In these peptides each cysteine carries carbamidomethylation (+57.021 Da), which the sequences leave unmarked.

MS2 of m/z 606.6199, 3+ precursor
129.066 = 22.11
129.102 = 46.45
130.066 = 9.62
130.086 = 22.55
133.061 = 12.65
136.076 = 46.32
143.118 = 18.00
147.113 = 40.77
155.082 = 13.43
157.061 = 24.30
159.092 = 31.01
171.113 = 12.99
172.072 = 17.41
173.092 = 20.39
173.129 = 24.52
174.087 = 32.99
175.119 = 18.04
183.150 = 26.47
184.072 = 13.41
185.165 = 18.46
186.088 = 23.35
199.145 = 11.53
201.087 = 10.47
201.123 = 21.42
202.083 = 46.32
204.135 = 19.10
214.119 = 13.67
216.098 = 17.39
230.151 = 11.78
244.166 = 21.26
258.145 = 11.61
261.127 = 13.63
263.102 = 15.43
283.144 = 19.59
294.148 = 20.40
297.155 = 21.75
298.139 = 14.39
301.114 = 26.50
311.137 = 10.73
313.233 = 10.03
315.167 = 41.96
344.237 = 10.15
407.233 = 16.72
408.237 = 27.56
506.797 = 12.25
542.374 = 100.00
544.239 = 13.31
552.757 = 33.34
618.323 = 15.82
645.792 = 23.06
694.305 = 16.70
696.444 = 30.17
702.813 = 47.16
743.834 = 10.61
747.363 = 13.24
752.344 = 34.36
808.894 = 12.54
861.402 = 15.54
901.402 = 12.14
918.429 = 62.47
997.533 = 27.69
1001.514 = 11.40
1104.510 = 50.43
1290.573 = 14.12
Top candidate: NSLVNGEWGNEEREGK
Est. probability: 0.99
Theoretical neutral mass: 1816.8340 Da; Error: +2.1 ppm; Matched intensity: 54%; Backbone bonds with an ion: 11 of 15; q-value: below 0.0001; Observed mass: 1816.838 Da; Stretches of unproven order: N1-S2, G6-E7, E12-E14
Peak identities: 147.113: y1 | 204.135: y2 | 618.323: y5 | 747.363: y6 | 861.402: y7 | 918.429: y8 | 1104.510: y9 | 552.757: y9 2+ | 1290.573: y11 | 645.792: y11 2+ | 702.813: y12 2+ | 752.344: y13 2+ | 808.894: y14 2+ | 202.083: b2 | 315.167: b3 | 129.102: y1-H2O | 130.086: y1-NH3 | 901.402: y8-NH3 | 544.239: y9-NH3 2+ | 694.305: y12-NH3 2+ | 743.834: y13-NH3 2+ | 184.072: b2-H2O | 297.155: b3-H2O | 298.139: b3-NH3 | 174.087: a2 | 172.072: NG internal | 173.129: SL-CO internal | 201.123: SL internal | 214.119: VN internal | 301.114: NGE internal | 159.092: W immonium

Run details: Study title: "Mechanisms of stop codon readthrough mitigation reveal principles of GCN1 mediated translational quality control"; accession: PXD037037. The study covers Caenorhabditis elegans and Homo sapiens. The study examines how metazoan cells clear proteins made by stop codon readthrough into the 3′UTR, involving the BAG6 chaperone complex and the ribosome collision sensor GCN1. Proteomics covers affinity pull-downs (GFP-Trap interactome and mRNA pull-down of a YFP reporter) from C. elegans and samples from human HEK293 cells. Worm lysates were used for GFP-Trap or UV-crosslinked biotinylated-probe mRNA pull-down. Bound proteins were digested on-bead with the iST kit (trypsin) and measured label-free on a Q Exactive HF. Digestion protease: trypsin. Recorded with HCD fragmentation (instrument: Q Exactive HF).